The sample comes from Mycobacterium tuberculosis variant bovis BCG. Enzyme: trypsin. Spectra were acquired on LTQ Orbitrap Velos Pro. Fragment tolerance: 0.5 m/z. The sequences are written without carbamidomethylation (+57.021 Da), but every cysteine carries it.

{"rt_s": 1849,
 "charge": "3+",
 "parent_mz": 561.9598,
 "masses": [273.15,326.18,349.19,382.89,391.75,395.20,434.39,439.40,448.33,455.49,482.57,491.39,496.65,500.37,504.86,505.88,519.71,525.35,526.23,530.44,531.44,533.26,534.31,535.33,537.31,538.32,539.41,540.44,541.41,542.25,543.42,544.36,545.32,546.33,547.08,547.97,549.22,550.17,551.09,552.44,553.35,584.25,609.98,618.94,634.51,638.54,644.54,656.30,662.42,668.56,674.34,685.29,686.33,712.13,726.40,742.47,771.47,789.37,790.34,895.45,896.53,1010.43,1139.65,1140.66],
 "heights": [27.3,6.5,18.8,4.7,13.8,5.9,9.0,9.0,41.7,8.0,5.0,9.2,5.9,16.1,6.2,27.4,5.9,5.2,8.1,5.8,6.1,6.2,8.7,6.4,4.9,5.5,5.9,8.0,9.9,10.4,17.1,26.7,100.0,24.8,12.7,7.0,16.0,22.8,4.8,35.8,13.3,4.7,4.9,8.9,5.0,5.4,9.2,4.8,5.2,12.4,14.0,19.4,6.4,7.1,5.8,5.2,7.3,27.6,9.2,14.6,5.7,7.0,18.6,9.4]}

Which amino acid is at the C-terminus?
Arginine, written R.

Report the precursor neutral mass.
1682.858 Da. Working: subtract the proton mass 1.00728 from the m/z, then multiply by 3.

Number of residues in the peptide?
Peptide length = 15 residues.

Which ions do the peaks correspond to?
349.19: y3 +SSR | 545.32: y5 +PV | 273.15: y5²⁺ | 674.34: y6 +E | 789.37: y7 +D | 395.20: y7²⁺ | 500.37: y9²⁺ +PL | 584.25: b5 | 685.29: b6 +T | 391.75: b7²⁺ +P | 895.45: b8 +L | 1010.43: b9 +D | 505.88: b9²⁺ | 1139.65: b10 +E | 618.94: b11²⁺ +P | 668.56: b12²⁺ +V | 656.30: y6-H2O | 491.39: y9-H2O²⁺ | 439.40: b8-H2O²⁺ | 448.33: y4 or b8²⁺ | 546.33: y5 iso1 | 686.33: b6 iso1 | 790.34: y7 iso1 | 896.53: b8 iso1 | 1140.66: b10 iso1

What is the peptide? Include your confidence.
{"GLHLYTPLDEPVSSR": "confident"}

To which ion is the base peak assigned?
m/z 545.32 represents y5, namely the last 5 residues (PVSSR), charge 1+.

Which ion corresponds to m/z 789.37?
At m/z 789.37 the ion is y7, which denotes the last 7 residues (DEPVSSR), charge 1+.